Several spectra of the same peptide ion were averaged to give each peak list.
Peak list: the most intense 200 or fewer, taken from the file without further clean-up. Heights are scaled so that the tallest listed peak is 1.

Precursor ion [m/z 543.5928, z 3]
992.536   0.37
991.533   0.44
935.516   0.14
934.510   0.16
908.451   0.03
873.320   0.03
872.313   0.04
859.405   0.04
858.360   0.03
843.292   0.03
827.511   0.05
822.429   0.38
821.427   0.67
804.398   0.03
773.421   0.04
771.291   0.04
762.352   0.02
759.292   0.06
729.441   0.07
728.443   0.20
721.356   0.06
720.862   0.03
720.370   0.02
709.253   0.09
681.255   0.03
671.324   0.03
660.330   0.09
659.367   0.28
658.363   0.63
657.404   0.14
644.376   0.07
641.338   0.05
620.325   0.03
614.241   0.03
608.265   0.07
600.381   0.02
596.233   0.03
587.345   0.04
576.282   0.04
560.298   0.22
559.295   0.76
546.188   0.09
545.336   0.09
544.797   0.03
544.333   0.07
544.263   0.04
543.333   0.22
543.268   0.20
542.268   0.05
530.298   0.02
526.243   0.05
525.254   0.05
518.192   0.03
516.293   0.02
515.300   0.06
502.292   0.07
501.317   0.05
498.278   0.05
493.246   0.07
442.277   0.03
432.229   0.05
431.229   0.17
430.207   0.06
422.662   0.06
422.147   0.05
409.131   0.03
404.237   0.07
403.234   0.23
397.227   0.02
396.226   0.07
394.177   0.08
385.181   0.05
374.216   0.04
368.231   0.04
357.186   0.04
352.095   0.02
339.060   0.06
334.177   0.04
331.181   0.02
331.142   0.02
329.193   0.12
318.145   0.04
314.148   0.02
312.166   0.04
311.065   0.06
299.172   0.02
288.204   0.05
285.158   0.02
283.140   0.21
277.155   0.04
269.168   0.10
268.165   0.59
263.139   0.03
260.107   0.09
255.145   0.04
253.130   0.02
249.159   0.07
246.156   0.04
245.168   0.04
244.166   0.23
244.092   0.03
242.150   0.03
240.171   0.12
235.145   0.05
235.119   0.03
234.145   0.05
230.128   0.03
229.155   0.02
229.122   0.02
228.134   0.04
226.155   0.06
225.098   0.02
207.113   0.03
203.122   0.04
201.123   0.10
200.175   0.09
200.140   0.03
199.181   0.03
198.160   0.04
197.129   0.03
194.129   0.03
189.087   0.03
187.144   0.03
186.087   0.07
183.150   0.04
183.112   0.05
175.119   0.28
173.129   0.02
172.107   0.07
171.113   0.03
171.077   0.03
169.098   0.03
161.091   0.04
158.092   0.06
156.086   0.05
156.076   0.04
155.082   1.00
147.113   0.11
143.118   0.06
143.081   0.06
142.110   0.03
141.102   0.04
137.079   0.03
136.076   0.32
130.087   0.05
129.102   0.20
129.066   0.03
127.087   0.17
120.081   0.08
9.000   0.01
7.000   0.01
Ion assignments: 175.119: y1, 329.193: y3, 442.277: y4, 644.376: y6, 409.131: b3, 546.188: b4, 709.253: b5, 872.313: b6, 158.092: y1-NH3, 312.166: y3-NH3, 518.192: a4, 681.255: a5, 136.076: immonium Y, 137.079: immonium Y M+1, 873.320: b6 M+1
Best candidate: C[Pyro-carbamidomethyl]HQHYYITTLPGR 0.90
Matched intensity: 9% | Bond coverage: 8 of 12 | Taxon: Escherichia coli | Stretches of unproven order: C1-Q3, P11-G12

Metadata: The biological material was derived from Escherichia coli. Ions fragmented via HCD.